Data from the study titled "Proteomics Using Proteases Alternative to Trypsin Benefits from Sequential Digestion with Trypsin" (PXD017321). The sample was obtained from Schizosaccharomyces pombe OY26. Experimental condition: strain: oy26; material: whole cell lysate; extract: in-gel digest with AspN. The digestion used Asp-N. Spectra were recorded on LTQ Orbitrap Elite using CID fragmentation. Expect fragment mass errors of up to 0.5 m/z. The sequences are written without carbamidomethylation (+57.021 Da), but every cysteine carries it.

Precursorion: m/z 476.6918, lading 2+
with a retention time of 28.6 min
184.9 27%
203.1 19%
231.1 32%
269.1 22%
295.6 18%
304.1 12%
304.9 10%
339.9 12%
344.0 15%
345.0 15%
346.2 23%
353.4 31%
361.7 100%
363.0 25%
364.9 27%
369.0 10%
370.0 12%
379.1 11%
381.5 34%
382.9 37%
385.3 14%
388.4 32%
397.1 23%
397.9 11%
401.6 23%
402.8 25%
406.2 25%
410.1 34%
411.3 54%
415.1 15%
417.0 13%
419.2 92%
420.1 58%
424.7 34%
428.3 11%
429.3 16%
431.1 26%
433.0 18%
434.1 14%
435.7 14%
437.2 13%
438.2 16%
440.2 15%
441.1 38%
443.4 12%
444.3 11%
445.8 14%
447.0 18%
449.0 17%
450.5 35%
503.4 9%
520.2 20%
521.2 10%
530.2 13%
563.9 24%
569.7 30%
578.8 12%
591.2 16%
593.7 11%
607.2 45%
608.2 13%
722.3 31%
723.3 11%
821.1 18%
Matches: {"DDDSNHHI": "almost certain"}
Modified residues: none; Molecular formula: C37H53N13O17; Calculated monoisotopic mass: 951.3682 Da; Error: +0.8 ppm; Bonds covered: 7 of 7; Organism: Schizosaccharomyces pombe; Observed mass: 951.369 Da
Marked peaks: a2 203.1, b2 231.1, y2 269.1, b3 346.2, y6 2+ 361.7, y3 406.2, b7 2+ 411.3, b4-H2O 415.1, y7 2+ 419.2, b4 433.0, y4 520.2, b5-NH3 530.2, y5 607.2, y5 iso1 608.2, y6 722.3, y6 iso1 723.3, b7 821.1